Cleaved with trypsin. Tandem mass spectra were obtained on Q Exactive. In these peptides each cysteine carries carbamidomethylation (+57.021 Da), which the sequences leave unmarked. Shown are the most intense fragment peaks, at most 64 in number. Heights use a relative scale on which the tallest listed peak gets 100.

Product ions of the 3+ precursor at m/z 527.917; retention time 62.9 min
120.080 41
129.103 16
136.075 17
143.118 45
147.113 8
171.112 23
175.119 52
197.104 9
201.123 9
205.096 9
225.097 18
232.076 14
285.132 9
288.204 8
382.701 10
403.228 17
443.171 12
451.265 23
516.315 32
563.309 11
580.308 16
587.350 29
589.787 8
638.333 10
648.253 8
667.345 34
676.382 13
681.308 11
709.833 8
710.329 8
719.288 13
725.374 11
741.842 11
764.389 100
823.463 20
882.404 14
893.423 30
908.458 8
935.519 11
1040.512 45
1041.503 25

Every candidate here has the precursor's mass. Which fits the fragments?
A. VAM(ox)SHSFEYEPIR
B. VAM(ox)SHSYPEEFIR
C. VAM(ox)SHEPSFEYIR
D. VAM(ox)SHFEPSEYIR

D fits best. b and y ions matched: 5 for A, 5 for B, 7 for C and 11 for D.

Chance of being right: 99%
Annotation:
* 764.389 = y6
* 175.119 = y1
* 1040.512 = y8
* 143.118 = a2
* 120.080 = F immonium
* 667.345 = y5
* 893.423 = y7
* 451.265 = y3
* 171.112 = b2
* 225.097 = int SH
* 136.075 = Y immonium
* 580.308 = y4
* 443.171 = int AM(ox)SH
* 741.842 = y12 2+
* 382.701 = y6 2+
* 285.132 = int HF
* 197.104 = int SH-CO
* 288.204 = y2